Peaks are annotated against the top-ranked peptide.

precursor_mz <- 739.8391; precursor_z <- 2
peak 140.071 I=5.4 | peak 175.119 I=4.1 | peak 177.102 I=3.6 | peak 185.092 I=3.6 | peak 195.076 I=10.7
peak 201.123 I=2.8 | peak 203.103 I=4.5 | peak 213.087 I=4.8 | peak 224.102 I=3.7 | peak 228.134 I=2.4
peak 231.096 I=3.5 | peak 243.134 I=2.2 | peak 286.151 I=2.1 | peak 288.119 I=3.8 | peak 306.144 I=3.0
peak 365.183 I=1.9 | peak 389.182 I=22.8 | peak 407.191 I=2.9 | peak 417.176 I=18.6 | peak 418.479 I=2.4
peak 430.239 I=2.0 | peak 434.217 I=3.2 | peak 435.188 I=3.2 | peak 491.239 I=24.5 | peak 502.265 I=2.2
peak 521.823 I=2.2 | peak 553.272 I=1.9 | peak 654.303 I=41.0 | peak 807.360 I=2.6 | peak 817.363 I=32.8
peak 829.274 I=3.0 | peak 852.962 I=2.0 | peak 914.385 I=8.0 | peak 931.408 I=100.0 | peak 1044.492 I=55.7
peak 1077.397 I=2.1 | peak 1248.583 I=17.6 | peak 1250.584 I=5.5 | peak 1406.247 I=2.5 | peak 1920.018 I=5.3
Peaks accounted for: 931.408 -> y7 | 1044.492 -> y8 | 654.303 -> y5 | 817.363 -> y6 | 491.239 -> y4 | 417.176 -> b4-H2O | 1248.583 -> y10 | 914.385 -> y7-NH3 | 213.087 -> b2-H2O | 203.103 -> a2 | 175.119 -> y1 | 288.119 -> b3 | 231.096 -> b2 | 434.217 -> y3 | 435.188 -> b4 | 306.144 -> int TGF | 407.191 -> a4 | 807.360 -> b7-H2O | 228.134 -> int IN | 286.151 -> y2-NH3
Top candidate: ETGFINYYGMQR (confidence 99%)
Molecular formula: C66H95N17O20S; Mass error: -1.6 ppm; Matched intensity: 79%; Bonds covered: 9 of 11; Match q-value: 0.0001; Source protein: Pseudouridylate synthase 7 homolog (Pus7, Q91VU7); Position in protein: 367-378; Species: Mus musculus

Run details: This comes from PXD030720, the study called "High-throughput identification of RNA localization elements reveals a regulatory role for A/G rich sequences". Sample species: Mus musculus. Sample conditions: material: RNA pull-down eluate from differentiated neuronal cell lysate; extract: desthiobiotinylated RNA affinity purification. Protein cleavage by trypsin. Measured on Q Exactive HF. Peaks come from MaxQuant's processed lists, in which most multiply charged fragments are given as 1+.